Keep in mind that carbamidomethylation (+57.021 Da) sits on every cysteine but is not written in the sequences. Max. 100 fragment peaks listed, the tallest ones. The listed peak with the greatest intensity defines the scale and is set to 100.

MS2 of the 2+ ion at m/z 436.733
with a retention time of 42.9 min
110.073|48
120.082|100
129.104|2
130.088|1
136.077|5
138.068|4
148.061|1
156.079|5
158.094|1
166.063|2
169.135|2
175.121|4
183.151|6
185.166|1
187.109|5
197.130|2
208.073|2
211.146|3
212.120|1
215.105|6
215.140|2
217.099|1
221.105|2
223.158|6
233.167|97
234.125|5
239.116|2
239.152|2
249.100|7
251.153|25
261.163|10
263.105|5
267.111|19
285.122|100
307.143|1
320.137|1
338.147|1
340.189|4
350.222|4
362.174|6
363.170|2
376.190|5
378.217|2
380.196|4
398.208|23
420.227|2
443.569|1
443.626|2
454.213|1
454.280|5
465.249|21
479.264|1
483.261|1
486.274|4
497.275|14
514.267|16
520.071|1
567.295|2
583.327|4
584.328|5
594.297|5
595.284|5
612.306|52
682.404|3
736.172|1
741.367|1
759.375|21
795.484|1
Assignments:
y1 +E 148.061
y2 +H 285.122
y3 +L 398.208
y4 +V 497.275
y5 +D 612.306
y6 +F 759.375
b2 +LF 261.163
b3 +D 376.190
y2-H2O 267.111
y3-H2O 380.196
y4-H2O 479.264
y5-H2O 594.297
y6-H2O 741.367
a2 233.167
internal-DV-CO 187.109
internal-DV 215.105
internal-LH-CO 223.158
internal-LH 251.153
internal-FD 263.105
internal-VLH 350.222
internal-FDV 362.174
internal-DVLH 465.249
imm(H) 110.073
imm(F) 120.082
Best candidate: LFDVLHE
Confidence: high, 99%
Not ruled out: none
Explained intensity: 82%
Bond coverage: 6 of 6
Source protein: DNA excision repair protein ERCC-1 (ERCC1, P07992)
Taxon: Homo sapiens
Measured neutral mass: 871.451 Da

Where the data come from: organism=Homo sapiens. Fragmentation method: HCD.